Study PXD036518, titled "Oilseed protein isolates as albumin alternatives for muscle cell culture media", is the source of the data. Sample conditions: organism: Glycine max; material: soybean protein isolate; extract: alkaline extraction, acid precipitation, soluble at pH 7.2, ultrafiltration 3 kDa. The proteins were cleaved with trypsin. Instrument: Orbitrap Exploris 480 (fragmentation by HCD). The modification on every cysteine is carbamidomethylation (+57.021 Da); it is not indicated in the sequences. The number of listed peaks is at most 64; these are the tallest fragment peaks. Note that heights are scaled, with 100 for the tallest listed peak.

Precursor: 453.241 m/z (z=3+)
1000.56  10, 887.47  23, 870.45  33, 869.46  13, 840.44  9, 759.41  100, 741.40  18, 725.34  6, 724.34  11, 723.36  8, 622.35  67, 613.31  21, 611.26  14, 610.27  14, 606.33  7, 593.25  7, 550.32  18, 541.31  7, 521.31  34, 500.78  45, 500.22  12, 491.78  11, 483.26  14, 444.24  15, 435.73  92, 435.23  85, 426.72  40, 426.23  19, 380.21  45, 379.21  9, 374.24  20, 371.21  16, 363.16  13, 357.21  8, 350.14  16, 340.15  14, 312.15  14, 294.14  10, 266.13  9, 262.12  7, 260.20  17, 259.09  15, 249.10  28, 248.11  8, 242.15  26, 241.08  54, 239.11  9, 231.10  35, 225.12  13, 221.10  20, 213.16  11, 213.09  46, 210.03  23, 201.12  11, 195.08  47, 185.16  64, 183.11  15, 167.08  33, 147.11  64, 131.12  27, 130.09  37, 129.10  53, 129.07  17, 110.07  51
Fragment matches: imm. H = 110.07; y1-H2O = 129.10; y1-NH3 = 130.09; y1 = 147.11; int. VI-CO = 185.16; int. VI = 213.16; int. HT-H2O = 221.10; a2 = 231.10; int. HT = 239.11; b2-H2O = 241.08; int. IQ = 242.15; b2 = 259.09; y2 = 260.20; int. FN = 262.12; int. QH = 266.13; b3-H2O = 340.15; y3-NH3 = 357.21; int. TFN = 363.16; y6-H2O²⁺ = 371.21; y3 = 374.24; int. IQH = 379.21; y6²⁺ = 380.21; y7-H2O²⁺ = 435.23; y7-NH3²⁺ = 435.73; y7²⁺ = 444.24; y8-H2O²⁺ = 491.78; int. HTFN = 500.22; y8²⁺ = 500.78; y4 = 521.31; y9-H2O²⁺ = 541.31; y9²⁺ = 550.32; y5 = 622.35; y6-H2O = 741.40; y6 = 759.41; y7-H2O = 869.46; y7-NH3 = 870.45; y7 = 887.47; y8 = 1000.56
Interpretation: EEVIQHTFNLK
Assignment confidence: 99%
Mods: none
Molecular formula: C61H96N16O19
Bond coverage: 9 of 10
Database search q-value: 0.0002
Neutral mass: 1356.701 Da
Stretches of unproven order: none